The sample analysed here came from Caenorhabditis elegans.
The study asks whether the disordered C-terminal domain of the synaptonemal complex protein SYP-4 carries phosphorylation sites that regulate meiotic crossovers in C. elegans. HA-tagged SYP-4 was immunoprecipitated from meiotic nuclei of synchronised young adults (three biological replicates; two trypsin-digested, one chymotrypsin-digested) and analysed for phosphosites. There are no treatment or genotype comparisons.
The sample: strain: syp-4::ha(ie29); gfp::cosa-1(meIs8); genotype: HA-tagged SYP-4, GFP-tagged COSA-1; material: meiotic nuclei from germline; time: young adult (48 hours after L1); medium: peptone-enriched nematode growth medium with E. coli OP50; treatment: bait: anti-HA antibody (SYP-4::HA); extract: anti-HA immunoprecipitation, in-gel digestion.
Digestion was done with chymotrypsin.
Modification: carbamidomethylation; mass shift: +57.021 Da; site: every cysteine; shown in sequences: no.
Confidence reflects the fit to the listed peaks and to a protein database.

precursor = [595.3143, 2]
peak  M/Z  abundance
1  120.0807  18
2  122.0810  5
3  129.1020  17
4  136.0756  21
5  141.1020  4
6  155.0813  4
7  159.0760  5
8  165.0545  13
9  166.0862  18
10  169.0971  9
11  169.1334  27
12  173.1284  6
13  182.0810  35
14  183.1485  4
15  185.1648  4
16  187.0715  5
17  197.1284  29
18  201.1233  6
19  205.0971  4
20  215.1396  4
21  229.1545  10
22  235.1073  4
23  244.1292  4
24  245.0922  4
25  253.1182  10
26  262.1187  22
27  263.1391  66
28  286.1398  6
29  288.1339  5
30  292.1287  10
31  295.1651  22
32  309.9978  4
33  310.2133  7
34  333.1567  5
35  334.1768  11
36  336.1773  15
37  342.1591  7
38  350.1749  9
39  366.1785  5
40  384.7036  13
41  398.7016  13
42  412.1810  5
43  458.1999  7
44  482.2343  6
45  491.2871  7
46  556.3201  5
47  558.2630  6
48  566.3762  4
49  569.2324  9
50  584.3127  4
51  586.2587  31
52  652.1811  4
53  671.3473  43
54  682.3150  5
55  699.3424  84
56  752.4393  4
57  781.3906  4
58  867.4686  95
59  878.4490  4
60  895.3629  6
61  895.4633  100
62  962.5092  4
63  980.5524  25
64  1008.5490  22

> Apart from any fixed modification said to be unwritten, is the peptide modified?
No modifications to list.

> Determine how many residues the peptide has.
Peptide length = 10 residues.

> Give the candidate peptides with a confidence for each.
DADRQIPVLY (firm)

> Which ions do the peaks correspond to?
136.0756 = immonium Y, 159.0760 = a2, 182.0810 = y1, 187.0715 = b2, 295.1651 = y2, 310.2133 = int(IPV), 350.1749 = b6++, 398.7016 = b7++, 458.1999 = b4, 491.2871 = y4, 558.2630 = a5, 569.2324 = b5-NH3, 586.2587 = b5, 671.3473 = a6, 682.3150 = b6-NH3, 699.3424 = b6, 867.4686 = a8, 895.4633 = b8, 980.5524 = a9, 1008.5490 = b9

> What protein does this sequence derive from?
AFG3-like protein spg-7 (spg-7, Q9N3T5), residues 212 to 221.

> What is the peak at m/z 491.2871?
The peak at m/z 491.2871 belongs to y4, i.e. the last 4 residues (PVLY), charge 1+.

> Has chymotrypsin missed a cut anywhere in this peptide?
No cut occurred after L9, so the count is 1.